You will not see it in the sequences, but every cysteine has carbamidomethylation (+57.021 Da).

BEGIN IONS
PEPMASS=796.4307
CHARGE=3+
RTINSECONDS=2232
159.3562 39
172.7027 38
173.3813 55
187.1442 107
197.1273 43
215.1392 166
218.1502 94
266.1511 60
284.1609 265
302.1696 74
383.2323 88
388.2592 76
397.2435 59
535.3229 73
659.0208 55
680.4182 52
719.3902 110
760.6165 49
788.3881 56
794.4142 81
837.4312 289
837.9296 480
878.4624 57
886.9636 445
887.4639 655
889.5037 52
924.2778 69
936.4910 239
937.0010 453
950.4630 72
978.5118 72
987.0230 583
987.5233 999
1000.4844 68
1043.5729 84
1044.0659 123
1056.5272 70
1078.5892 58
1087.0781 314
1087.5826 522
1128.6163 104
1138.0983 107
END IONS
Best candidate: LTSITVVSCNLAHTQQVFGIAK
Probability correct: 90%
PTMs: only the fixed ones
Chemical formula: C105H175N29O32S
Monoisotopic mass: 2386.2679 Da
Share of listed intensity explained: 84%
Source protein: Septum formation-related domain-containing protein (FEAC_27440, A0A0D8FRB0)
Position in protein: 63-84
Precursor neutral mass: 2386.270 Da
Cleavage: one end was not made by the enzyme
Peaks accounted for: 187.1442 is a2+, 197.1273 is b2-H2O+, 215.1392 is b2+, 218.1502 is y2+, 284.1609 is b3-H2O+, 302.1696 is b3+, 388.2592 is y4+, 397.2435 is b4-H2O+, 535.3229 is y5+, 837.4312 is y15++, 837.9296 is y15++ 13C, 878.4624 is y16-NH3++, 886.9636 is y16++, 887.4639 is y16++ 13C, 936.4910 is y17++, 937.0010 is y17++ 13C, 978.5118 is y18-NH3++, 987.0230 is y18++, 987.5233 is y18++ 13C, 1043.5729 is y19++, 1044.0659 is y19++ 13C, 1087.0781 is y20++, 1087.5826 is y20++ 13C, 1128.6163 is y10+

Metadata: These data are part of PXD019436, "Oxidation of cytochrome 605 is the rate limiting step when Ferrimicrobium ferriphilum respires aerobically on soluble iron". Sample origin: Ferrimicrobium acidiphilum DSM 19497. The sample: strain: DSM 19497; material: cells. Protein digestion was performed with trypsin. Mass spectrometer Orbitrap Fusion, fragmentation HCD.